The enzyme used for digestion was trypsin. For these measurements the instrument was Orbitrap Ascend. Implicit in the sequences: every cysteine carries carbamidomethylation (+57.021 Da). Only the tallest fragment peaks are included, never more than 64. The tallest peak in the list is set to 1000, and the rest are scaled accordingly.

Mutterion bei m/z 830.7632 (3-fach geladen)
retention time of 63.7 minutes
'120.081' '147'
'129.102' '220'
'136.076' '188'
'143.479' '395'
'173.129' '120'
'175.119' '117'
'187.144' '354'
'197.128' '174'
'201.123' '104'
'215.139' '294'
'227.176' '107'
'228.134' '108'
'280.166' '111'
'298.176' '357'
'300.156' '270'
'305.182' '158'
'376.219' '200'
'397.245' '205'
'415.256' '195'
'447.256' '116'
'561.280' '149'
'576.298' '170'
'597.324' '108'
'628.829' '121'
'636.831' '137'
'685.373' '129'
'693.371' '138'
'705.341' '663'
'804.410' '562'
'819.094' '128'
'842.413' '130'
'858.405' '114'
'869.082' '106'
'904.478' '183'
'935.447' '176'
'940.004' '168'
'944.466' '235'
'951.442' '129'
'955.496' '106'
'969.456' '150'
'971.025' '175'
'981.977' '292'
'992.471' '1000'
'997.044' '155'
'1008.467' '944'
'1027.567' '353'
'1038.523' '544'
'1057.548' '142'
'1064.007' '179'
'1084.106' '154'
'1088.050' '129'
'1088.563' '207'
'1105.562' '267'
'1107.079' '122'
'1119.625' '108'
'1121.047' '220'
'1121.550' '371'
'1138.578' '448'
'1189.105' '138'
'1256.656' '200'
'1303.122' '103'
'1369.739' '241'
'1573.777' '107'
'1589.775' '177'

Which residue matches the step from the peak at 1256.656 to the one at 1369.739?
Measured gap 113.083 versus residue mass 113.084: a match to leucine or isoleucine (L/I).

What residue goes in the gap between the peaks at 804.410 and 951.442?
The gap is 147.032, which matches methionine (M) with oxidation, residue mass 147.035.

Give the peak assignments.
ion	m/z
y10	1008.467
y7	705.341
y8	804.410
y19(2+)	1038.523
y21(2+)	1138.578
y11	1121.550
b3-18	298.176
a2	187.144
b2	215.139
y18(2+)	981.977
b12	1369.739
y10-64	944.466
y1-18	129.102
b4-18	397.245
b11	1256.656
y4	376.219
b4	415.256
y15	1589.775
b2-18	197.128
y6	576.298
y3	305.182
y11(2+)	561.280
y11-64	1057.548
y22(2+)	1189.105
y9	951.442
b12(2+)	685.373
y20(2+)	1088.050
b11(2+)	628.829
int TV-28	173.129
y5	447.256
int LN	228.134
int IL	227.176
int TV	201.123

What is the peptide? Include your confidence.
ITTVLNMKPEEILGM(+15.99)VEEAAGTK (prob. 99%)